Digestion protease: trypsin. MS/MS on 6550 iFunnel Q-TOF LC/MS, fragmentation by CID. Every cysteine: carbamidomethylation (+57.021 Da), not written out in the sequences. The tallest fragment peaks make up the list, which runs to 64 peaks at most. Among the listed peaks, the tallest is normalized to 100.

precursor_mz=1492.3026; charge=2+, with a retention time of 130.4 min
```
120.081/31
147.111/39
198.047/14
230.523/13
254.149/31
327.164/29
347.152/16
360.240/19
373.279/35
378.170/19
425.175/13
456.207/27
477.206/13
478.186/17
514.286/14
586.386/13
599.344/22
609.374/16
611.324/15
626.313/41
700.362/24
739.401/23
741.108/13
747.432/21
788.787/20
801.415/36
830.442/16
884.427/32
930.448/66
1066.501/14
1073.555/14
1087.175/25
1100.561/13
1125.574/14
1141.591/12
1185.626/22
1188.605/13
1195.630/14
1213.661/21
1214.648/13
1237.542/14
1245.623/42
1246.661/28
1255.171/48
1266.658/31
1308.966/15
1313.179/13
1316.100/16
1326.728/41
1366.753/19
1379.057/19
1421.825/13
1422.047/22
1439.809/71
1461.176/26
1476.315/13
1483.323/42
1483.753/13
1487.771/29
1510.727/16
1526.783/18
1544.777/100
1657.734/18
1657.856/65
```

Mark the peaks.
147.11,y1
373.28,y3
586.39,y6
1188.61,y12
1245.62,y13
1487.77,y15
1544.78,y16
1657.86,y17
1255.17,y25²⁺
700.36,b6
801.42,b7
930.45,b8
1100.56,b10
1213.66,b11
1326.73,b12
1439.81,b13
1526.78,y16-H2O
1246.66,y25-NH3²⁺
1195.63,b11-H2O
327.16,int PQT
456.21,int PQTE
626.31,int PQTEGI
120.08,Imm-F

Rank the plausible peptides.
FLVDPQTEGIILIGEIGGTAEEDAAALIK
Chance of being right: 0.99
Other possibilities: none

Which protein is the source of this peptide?
Succinyl-CoA ligase [ADP-forming] subunit alpha-1 (L484_007391, W9QCM0, Morus notabilis), residues 235 to 263.

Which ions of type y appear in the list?
y1, y3, y6, y12, y13, y15, y16, y17 and y25.

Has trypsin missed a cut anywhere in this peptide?
No missed cleavages.